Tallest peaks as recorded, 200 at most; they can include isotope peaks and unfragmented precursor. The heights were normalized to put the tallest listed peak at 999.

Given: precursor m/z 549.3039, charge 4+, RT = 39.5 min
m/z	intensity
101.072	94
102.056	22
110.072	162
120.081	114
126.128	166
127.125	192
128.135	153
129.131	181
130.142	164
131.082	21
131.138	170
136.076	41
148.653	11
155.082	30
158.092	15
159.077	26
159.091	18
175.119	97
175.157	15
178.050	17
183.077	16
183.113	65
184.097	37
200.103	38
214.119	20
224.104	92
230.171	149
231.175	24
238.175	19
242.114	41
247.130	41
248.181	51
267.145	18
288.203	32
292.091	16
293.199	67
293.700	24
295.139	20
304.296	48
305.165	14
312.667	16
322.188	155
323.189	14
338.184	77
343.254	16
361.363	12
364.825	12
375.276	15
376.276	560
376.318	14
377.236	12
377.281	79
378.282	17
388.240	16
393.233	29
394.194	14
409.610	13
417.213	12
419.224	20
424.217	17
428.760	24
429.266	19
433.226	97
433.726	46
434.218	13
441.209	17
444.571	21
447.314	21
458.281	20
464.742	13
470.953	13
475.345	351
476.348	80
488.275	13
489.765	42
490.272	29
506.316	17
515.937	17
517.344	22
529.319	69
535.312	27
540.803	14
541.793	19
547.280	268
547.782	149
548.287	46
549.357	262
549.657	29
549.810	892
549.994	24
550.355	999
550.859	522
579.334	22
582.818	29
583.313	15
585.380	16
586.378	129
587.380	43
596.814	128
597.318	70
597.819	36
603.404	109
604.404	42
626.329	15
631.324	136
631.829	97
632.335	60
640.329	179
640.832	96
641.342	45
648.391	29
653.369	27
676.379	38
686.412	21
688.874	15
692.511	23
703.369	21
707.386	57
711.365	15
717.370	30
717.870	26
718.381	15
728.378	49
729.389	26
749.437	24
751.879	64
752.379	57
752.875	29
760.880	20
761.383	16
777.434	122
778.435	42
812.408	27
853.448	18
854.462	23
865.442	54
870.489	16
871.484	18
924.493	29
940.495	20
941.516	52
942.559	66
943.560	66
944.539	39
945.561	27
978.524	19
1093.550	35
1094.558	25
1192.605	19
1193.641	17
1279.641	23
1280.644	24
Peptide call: [TMT6plex]-TYFSHIDVSPGSAQVK[TMT6plex] (0.98)
PTMs: a TMT 6/10/11-plex tag on the N-terminus and a TMT 6/10/11-plex tag on K16
Mass error: +1.3 ppm
Matched intensity: 53%
Bond coverage: 12 of 15
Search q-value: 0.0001
Measured neutral mass: 2193.186 Da
Stretches of unproven order: T1-F3, P10-G11
Fragment matches:
mz,ion
101.072,immonium Q
110.072,immonium H
120.081,immonium F
126.128,reporter
127.125,reporter
128.135,reporter
129.131,reporter
130.142,reporter
131.082,int SA-28
131.138,reporter
136.076,immonium Y
155.082,int PG
159.077,int SA
200.103,int AQ
224.104,int SPG-18
230.171,whole tag
231.175,whole tag M+1
238.175,y2^2
242.114,int SPG
338.184,int SHI
376.276,y1
377.281,y1 M+1
378.282,y1 M+2
424.217,b5-18^2
433.226,b5^2
433.726,b5^2 M+1
441.209,int PGSAQ
458.281,y7^2
475.345,y2
476.348,y2 M+1
489.765,b6^2
490.272,b6^2 M+1
547.280,b7^2
547.782,b7^2 M+1
548.287,b7^2 M+2
586.378,y3-17
587.380,y3-17 M+1
596.814,b8^2
597.318,b8^2 M+1
597.819,b8^2 M+2
603.404,y3
604.404,y3 M+1
631.324,b9-18^2
631.829,b9-18^2 M+1
632.335,b9-18^2 M+2
640.329,b9^2
640.832,b9^2 M+1
641.342,b3
717.370,b11^2
717.870,b11^2 M+1
728.378,b4
751.879,b12-18^2
752.379,b12-18^2 M+1
752.875,b12-18^2 M+2
760.880,b12^2
761.383,b12^2 M+1
777.434,y13^2
865.442,b5
978.524,b6
1093.550,b7
1094.558,b7 M+1
1192.605,b8
1279.641,b9
1280.644,b9 M+1

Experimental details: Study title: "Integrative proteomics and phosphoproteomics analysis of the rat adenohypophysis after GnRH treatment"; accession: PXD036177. Source organism: Rattus norvegicus. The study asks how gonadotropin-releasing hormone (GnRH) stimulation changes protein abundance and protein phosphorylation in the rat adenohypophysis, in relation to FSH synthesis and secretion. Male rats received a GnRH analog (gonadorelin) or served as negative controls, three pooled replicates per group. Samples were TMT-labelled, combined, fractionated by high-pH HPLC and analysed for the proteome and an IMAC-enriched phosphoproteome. Conditions of this sample: material: adenohypophysis; multiplexed conditions: negative control and GnRH (gonadorelin) treated. Proteolytic enzyme: trypsin. Spectra were acquired by HCD fragmentation; the instrument was Q Exactive HF.